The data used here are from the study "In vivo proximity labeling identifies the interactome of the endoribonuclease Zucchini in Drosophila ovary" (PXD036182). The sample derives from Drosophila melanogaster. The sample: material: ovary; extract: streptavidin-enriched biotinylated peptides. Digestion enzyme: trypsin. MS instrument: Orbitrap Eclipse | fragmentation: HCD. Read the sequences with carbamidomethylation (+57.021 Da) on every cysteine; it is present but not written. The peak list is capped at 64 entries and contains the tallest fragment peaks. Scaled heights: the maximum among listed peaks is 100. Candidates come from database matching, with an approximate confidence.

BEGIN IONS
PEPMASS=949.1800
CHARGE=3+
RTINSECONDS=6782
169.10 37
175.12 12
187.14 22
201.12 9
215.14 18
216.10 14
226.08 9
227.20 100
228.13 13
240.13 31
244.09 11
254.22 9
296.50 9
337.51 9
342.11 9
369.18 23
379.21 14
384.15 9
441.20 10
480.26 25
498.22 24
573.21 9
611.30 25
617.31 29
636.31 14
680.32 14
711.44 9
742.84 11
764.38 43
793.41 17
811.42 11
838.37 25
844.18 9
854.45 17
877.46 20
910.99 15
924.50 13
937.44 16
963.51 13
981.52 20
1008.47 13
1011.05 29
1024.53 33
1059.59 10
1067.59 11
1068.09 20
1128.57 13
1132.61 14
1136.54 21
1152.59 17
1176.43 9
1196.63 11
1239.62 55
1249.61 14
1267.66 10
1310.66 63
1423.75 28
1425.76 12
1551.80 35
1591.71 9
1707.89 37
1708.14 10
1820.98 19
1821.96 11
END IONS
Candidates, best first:
* ITPAAEELSLLGVQLASQFLFHTGFR (99%)
Modifications: none | Chemical formula: C132H205N33O37 | Calculated mass: 2844.5174 Da | Error: +0.3 ppm | Matched intensity: 60% | Bond coverage: 18 of 25 | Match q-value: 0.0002 | From protein: Probable ubiquitin carboxyl-terminal hydrolase FAF (faf, P55824) | Residues: 2134-2159 | Measured neutral mass: 2844.518 Da | Order not fixed by the main ion series: I1-T2, P3-A5, S9-L10, G12-V13, G24-F25
Labelled peaks:
internal-PA: 169.10
y1: 175.12
a2: 187.14
internal-LS: 201.12
b2: 215.14
internal-SQ: 216.10
internal-VQ: 228.13
internal-PAA: 240.13
internal-PAAE: 369.18
y3: 379.21
y4: 480.26
internal-PAAEE: 498.22
internal-PAAEEL: 611.30
y5: 617.31
y6: 764.38
y15++: 854.45
y7: 877.46
y16++: 910.99
y18++: 1011.05
y8: 1024.53
y19++: 1067.59
y19++ 13C: 1068.09
y9: 1152.59
y21++: 1196.63
y10: 1239.62
y11: 1310.66
y12: 1423.75
y13: 1551.80
y15: 1707.89
y16: 1820.98